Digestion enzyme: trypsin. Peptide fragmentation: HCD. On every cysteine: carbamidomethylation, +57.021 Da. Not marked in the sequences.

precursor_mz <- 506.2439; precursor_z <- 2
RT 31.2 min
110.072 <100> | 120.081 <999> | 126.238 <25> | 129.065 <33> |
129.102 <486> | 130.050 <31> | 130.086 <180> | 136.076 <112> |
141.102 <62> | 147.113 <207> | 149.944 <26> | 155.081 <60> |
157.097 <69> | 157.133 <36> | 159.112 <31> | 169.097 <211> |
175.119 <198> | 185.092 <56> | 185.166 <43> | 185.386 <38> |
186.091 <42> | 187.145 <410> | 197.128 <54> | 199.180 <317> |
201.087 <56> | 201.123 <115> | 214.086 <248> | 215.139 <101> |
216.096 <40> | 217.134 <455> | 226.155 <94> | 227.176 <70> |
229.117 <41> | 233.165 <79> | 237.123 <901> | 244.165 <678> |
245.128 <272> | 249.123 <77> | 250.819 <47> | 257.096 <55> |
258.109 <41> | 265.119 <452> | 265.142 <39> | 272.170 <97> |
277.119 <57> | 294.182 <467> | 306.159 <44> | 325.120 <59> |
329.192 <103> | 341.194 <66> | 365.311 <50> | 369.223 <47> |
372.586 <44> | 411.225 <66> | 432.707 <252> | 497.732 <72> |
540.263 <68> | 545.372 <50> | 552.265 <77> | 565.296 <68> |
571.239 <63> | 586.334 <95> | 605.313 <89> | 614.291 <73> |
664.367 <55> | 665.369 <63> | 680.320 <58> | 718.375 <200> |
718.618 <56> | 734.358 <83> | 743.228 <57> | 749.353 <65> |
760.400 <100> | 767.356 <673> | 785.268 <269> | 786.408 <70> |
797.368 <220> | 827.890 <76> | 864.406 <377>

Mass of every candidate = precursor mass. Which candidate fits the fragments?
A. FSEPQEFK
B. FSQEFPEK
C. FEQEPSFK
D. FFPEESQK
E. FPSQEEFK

Which one? E, FPSQEEFK. Matches (b and y ions) = 4 for A, 3 for B, 5 for C, 3 for D and 8 for E.

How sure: high
Identified fragments: y1+ 147.113 | y2+ 294.182 | y4+ 552.265 | y5+ 680.320 | y6+ 767.356 | y7+ 864.406 | y7++ 432.707 | b2+ 245.128 | y1-H2O+ 129.102 | y1-NH3+ 130.086 | y6-H2O+ 749.353 | a2+ 217.134 | precursor-NH3++ 497.732 | int. PSQEE 571.239 | Imm-F 120.081